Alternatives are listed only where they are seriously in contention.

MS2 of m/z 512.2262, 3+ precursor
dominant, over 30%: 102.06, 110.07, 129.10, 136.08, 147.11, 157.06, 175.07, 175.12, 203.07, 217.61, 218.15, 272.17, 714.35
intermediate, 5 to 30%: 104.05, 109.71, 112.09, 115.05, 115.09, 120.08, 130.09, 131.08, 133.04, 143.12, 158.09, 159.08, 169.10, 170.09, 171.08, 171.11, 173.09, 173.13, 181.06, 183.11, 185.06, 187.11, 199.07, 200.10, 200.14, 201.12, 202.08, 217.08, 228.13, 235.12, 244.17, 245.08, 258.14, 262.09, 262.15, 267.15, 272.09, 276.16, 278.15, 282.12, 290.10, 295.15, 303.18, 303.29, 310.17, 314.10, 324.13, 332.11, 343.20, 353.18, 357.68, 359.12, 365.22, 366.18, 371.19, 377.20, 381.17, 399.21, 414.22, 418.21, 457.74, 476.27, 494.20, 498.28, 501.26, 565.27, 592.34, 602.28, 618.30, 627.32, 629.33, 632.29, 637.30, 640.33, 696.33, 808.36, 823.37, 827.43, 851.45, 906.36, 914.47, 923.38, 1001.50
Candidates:
* SDESDSSLSEVHSR: 99%
Modified residues: none
Formula: C59H95N19O29
Monoisotopic mass: 1533.6543 Da
Error: +1.6 ppm
Intensity explained: 33%
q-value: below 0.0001
Species: Homo sapiens
Measured neutral mass: 1533.657 Da
Order not shown by the fragments: S1-D2, S4-D5
Marked peaks: {"102.06": "imm(E)", "110.07": "imm(H)", "112.09": "imm(R-NH3)", "158.09": "y1-NH3", "175.07": "a2", "175.12": "y1", "185.06": "b2-H2O", "203.07": "b2", "262.15": "y2", "272.09": "internal SDS-H2O", "290.10": "internal SDS", "314.10": "b3-H2O", "332.11": "b3", "357.68": "y6++", "366.18": "internal EVH", "399.21": "y3", "414.22": "y7++", "457.74": "y8++", "498.28": "y4", "501.26": "y9++", "602.28": "y11++", "627.32": "y5", "714.35": "y6", "827.43": "y7", "914.47": "y8", "1001.50": "y9"}

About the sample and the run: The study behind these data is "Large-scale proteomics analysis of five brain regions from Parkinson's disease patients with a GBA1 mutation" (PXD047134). The biological source of the sample is Homo sapiens. Sample details: material: brain tissue; clinical group: control. The proteins were cleaved with trypsin. MS/MS on Q Exactive HF, fragmentation by HCD.